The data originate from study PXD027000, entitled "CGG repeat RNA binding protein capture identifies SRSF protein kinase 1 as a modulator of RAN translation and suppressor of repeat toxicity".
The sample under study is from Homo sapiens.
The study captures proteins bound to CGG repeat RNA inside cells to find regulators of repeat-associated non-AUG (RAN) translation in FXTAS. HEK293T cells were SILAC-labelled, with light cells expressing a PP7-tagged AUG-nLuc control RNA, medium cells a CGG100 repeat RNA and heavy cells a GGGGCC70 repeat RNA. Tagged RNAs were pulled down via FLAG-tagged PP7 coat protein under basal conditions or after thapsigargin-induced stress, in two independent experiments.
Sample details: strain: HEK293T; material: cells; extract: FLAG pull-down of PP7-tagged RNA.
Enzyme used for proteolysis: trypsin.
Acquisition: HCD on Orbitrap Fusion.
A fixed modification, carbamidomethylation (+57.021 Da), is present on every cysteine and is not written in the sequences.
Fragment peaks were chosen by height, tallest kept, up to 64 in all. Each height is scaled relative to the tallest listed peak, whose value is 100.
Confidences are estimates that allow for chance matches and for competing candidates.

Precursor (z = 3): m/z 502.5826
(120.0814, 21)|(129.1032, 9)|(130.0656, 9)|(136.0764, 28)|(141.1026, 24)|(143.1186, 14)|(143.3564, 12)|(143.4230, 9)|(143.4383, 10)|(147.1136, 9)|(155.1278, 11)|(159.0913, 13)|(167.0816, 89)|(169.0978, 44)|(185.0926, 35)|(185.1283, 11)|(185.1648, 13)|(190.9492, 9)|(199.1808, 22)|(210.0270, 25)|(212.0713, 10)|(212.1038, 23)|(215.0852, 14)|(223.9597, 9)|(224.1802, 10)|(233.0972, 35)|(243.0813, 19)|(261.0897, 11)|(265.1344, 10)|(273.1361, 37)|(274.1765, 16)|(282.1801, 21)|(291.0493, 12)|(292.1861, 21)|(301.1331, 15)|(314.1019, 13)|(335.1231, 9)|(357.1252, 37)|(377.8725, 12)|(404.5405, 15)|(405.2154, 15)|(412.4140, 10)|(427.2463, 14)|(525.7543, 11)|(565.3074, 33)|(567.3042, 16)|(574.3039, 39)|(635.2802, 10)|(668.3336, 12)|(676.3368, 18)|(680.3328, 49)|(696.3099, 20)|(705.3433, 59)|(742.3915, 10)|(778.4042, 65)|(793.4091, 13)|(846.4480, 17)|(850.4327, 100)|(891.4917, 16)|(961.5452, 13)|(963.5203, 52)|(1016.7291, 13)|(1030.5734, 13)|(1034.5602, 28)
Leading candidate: EMNPALGIDCLHK(+8)
Estimated confidence: very high, 99%
Other candidates: none close
Mods: a heavy SILAC label on K13; Formula: C57[13C]6H104N16[15N]2O20S2; Calculated mass: 1504.7258 Da; Error: +0.1 ppm; Bond coverage: 10 of 12; Measured neutral mass: 1504.726 Da; Order not shown by the fragments: E1-M2, C10-L11
Ion assignments:
155.1278 y1 +K(+8)
292.1861 y2 +H
565.3074 y4 +CL
680.3328 y5 +D
793.4091 y6 +I
850.4327 y7 +G
963.5203 y8 +L
1034.5602 y9 +A
377.8725 y10+++ +P
261.0897 b2 +EM
274.1765 y2-H2O
243.0813 b2-H2O
357.1252 b3-H2O
696.3099 b7-NH3
233.0972 a2
282.1801 internal PAL